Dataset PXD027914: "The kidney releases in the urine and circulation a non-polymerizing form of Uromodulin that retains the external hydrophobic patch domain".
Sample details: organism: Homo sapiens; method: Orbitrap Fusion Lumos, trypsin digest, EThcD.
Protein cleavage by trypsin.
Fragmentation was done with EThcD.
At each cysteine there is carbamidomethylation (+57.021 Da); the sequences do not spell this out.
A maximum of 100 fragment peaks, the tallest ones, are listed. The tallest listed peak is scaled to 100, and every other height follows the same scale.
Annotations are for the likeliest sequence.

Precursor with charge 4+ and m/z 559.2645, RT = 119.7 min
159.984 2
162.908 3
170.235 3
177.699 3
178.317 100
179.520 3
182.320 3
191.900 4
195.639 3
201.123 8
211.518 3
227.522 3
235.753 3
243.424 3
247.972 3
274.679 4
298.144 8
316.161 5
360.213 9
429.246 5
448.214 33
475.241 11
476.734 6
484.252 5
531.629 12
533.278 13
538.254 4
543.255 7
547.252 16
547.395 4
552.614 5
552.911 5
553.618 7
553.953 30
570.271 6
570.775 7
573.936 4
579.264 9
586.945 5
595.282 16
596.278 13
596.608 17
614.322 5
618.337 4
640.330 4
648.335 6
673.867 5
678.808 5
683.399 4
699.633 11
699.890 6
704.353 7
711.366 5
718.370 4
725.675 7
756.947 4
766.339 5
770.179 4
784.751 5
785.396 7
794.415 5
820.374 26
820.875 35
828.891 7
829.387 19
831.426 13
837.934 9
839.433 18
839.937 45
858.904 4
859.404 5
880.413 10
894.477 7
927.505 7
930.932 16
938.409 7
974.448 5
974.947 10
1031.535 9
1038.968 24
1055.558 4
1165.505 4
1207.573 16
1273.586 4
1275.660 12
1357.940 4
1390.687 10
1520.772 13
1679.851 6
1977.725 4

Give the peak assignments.
448.214 -> y4 | 595.282 -> y5 | 298.144 -> y5(2+) | 579.264 -> z5 | 938.409 -> z16(2+) | 678.808 -> b11(2+) | 820.374 -> b13(2+) | 547.252 -> b13(3+) | 596.278 -> b14(3+) | 360.213 -> c2 | 475.241 -> c3 | 570.271 -> c9(2+) | 828.891 -> c13(2+) | 930.932 -> c15(2+) | 974.448 -> c16(2+) | 1038.968 -> c17(2+) | 570.775 -> c9(2+) M+1 | 596.608 -> b14(3+) M+1 | 820.875 -> b13(2+) M+1 | 974.947 -> c16(2+) M+1

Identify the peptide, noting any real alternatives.
  RWDDPAFPHSFPWFGSER, probable, 90%

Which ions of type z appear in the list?
z5 and z16.

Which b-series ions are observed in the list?
b11, b13 and b14.